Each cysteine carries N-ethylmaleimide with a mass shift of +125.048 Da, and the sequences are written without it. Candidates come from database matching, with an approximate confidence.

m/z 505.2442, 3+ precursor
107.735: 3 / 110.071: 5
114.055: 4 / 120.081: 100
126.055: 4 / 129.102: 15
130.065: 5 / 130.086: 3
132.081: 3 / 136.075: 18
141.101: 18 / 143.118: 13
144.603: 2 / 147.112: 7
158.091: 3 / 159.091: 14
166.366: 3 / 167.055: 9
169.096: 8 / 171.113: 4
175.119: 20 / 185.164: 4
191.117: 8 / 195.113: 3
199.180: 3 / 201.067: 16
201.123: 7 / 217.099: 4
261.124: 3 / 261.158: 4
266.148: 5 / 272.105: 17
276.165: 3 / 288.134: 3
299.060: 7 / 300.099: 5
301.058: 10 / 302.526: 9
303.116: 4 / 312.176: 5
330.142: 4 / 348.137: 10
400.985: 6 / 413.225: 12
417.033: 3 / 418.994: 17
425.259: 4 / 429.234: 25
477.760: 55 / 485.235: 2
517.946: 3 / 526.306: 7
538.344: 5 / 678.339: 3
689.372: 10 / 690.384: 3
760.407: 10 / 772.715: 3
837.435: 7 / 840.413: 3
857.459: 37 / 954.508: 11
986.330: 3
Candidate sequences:
#1 [+42.0106]-AFCAPPAYLTHR (confidence 90%)
Chemical formula: C70H100N18O18S
Calculated monoisotopic mass: 1512.7184 Da
Share of listed intensity explained: 61%
Bonds covered: 10 of 11
Species: Rattus norvegicus
Ion assignments: y1 = 175.119; y2 = 312.176; y3 = 413.225; y4 = 526.306; y5 = 689.372; y6 = 760.407; y7 = 857.459; y7^2+ = 429.234; y8 = 954.508; y8^2+ = 477.760; b1 = 114.055; b2 = 261.124; y1-NH3 = 158.091; int AP-CO = 141.101; int AP = 169.096; int PP = 195.113; int APP = 266.148; int CA-CO = 272.105; int CA = 300.099; imm H = 110.071; imm F = 120.081; imm Y = 136.075

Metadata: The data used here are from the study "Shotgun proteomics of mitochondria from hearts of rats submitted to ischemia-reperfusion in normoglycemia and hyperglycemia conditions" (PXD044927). organism=Rattus norvegicus. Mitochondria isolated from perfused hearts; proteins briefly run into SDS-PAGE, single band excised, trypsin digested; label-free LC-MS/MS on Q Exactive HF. Sample details: material: cardiac mitochondria; treatment: ex vivo ischemia-reperfusion; medium: hyperglycemic Krebs-Henseleit buffer. The enzyme used for digestion was trypsin. Recorded on Q Exactive HF.